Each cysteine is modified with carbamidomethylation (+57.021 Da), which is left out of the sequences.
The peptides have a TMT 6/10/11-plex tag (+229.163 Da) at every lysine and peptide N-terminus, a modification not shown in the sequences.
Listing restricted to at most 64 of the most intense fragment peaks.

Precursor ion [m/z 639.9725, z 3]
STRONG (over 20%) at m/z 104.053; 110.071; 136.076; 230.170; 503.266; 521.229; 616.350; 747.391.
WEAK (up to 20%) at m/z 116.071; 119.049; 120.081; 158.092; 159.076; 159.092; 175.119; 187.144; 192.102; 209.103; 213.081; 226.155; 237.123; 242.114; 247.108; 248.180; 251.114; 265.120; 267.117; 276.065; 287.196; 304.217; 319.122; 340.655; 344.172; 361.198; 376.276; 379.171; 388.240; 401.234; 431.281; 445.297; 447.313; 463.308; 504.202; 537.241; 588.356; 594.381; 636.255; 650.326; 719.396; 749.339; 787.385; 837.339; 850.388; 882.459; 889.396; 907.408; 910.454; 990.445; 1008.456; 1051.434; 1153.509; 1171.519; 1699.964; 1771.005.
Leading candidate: GTDIMYTGTLDCWR
Posterior probability: 99%
Formula: C80[13C]4H129N20[15N]O26S2
Monoisotopic mass: 1916.8964 Da
Error: -0.4 ppm
Matched intensity: 76%
Backbone bonds with an ion: 12 of 13
Protein: ADP/ATP translocase 2 (SLC25A5, P05141)
Location: 246-259
Taxon: Homo sapiens
Assignments: 175.119 y1; 361.198 y2; 521.229 y3; 636.255 y4; 749.339 y5; 850.388 y6; 907.408 y7; 1008.456 y8; 1171.519 y9; 388.240 b2; 503.266 b3; 616.350 b4; 747.391 b5; 910.454 b6; 158.092 y1-NH3; 344.172 y2-NH3; 504.202 y3-NH3; 889.396 y7-H2O; 990.445 y8-H2O; 1153.509 y9-H2O; 588.356 a4; 719.396 a5; 882.459 a6; 159.076 int TG; 237.123 int YT-CO; 247.108 int YT-H2O; 265.120 int YT; 276.065 int DC; 104.053 imm(M); 136.076 imm(Y); 159.092 imm(W); 230.170 tag ion

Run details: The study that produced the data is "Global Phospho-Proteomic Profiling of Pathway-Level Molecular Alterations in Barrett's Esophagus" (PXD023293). The analysed material came from Homo sapiens. Sample conditions: material: esophageal biopsy; multiplexed: Barrett's esophagus, paired adjacent normal and non-Barrett's control biopsies. Protein digestion was performed with trypsin. Instrument = Q Exactive HF-X. Multiply charged fragments may be listed at their singly charged m/z, since the data were charge-deconvoluted.